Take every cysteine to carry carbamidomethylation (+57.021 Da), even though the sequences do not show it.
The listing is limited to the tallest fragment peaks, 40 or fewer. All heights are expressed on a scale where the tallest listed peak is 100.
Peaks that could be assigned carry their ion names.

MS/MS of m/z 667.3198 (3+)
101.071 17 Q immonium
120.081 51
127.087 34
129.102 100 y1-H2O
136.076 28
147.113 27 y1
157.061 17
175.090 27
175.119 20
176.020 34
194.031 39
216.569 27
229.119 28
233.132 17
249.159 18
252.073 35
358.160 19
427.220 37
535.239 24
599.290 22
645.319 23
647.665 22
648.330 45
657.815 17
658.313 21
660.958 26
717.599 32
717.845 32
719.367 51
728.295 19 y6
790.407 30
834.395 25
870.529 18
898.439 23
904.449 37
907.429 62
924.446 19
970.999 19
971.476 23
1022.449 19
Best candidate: KGRPMVISSGMQSM(ox)DTMK
Confidence: 35%
Next best: KGRPMVISSGMQSMDTM(ox)K (confidence 25%)
The peaks do not settle the modification site.

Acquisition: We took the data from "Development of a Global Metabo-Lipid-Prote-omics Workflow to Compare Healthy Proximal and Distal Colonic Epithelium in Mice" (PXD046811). The sample comes from Mus musculus. The sample: genotype: wild type; health: healthy. Digested with trypsin. Run on Q Exactive HF-X, fragmented with HCD.